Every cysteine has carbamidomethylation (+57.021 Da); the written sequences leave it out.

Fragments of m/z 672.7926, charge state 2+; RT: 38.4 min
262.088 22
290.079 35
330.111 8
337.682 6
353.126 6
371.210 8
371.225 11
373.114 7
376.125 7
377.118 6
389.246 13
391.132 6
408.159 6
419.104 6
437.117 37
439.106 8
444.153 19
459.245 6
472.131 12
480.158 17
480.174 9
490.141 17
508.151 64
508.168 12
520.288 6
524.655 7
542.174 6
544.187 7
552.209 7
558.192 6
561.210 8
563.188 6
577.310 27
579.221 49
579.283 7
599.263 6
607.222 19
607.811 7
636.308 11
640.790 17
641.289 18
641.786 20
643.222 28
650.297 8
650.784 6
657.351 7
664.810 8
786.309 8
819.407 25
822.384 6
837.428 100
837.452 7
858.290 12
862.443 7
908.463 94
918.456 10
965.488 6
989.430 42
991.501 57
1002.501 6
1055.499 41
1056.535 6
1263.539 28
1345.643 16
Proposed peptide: CEM[Oxidation]AYPGMLTR
Confidence: high
Mods: oxidation on M3; Formula: C55H89N15O18S3; Monoisotopic mass: 1343.5672 Da; Error: +2.6 ppm; Backbone bonds with an ion: 7 of 10; Measured neutral mass: 1343.571 Da
Assignments: a(2) at 262.088, b(2) at 290.079, y(6) 2+ at 337.682, b(3)-CH4SO at 373.114, y(3) at 389.246, b(3)-H2O at 419.104, b(3) at 437.117, b(4)-CH4SO at 444.153, a(4) at 480.158, b(4)-H2O at 490.141, b(4) at 508.151, y(4) at 520.288, y(5) at 577.310, prec-CH4SO 2+ at 640.790, prec-CH4SO 2+ iso1 at 641.289, prec-CH4SO 2+ iso2 at 641.786, y(7)-H2O at 819.407, y(7) at 837.428, y(8) at 908.463, y(9)-CH4SO at 991.501, y(9) at 1055.499

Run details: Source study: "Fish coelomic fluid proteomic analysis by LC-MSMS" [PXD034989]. Enzyme: trypsin. Spectra from timsTOF Pro.